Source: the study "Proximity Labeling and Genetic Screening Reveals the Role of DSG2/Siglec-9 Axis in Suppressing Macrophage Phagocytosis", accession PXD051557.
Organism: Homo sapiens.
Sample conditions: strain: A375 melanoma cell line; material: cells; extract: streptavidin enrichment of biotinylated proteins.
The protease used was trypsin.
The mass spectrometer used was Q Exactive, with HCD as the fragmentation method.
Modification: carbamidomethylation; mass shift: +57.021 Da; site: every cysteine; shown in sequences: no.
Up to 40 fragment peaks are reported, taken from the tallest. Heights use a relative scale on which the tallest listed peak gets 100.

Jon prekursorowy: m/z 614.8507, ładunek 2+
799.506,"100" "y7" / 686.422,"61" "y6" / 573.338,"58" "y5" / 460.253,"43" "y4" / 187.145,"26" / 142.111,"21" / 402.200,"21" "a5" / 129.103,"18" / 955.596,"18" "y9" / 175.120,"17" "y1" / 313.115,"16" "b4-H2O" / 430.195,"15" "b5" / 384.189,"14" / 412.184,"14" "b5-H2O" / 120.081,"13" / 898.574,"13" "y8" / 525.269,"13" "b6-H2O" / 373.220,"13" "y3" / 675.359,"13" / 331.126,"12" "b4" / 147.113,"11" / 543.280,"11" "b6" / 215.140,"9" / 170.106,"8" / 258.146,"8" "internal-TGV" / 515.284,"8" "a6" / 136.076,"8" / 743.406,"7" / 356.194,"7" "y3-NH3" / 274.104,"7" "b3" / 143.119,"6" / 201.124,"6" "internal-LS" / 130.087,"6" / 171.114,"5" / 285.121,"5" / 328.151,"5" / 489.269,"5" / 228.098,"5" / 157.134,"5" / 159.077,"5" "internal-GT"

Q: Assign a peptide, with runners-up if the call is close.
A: N(+0.98)GTGVLILSPTR (confidence 99%)

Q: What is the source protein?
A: ATP-dependent RNA helicase DDX18 (DDX18, Q9NVP1), residues 250 to 261.